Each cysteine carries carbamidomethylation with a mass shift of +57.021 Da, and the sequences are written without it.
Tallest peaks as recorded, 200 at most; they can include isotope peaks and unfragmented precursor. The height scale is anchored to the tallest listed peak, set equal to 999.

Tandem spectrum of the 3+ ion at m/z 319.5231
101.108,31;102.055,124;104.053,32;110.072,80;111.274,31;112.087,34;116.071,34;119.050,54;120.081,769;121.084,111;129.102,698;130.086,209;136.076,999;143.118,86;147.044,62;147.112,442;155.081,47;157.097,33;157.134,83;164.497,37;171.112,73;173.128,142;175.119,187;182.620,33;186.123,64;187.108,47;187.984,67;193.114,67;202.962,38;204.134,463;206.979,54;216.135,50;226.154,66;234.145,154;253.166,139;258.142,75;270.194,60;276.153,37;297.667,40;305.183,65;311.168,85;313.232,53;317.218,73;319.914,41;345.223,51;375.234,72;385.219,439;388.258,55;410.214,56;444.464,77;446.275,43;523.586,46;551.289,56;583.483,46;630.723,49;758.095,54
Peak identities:
101.108,imm. K
112.087,imm. R-NH3
129.102,y1-H2O
130.086,y1-NH3
147.112,y1
186.123,y2-H2O
187.108,y2-NH3
193.114,b3(2+)
204.134,y2
253.166,b2-NH3
270.194,b2
276.153,b5-H2O(2+)
317.218,y3
385.219,b3
388.258,y4
551.289,b5-H2O
Call: LRDPSAIGK
Match confidence: 99%
Other contenders: none
Modified residues: none
Formula: C41H73N13O13
Error: +2.5 ppm
Cleavages seen: 6 of 8
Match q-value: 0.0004
Measured neutral mass: 955.547 Da
Residues the ladder does not order: L1-R2, P4-S5

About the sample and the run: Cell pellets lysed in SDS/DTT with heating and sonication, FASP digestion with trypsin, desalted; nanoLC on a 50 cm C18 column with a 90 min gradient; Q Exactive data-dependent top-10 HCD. Experimental condition: material: cell pellet. Proteolytic enzyme: trypsin. Acquisition was done on Q Exactive.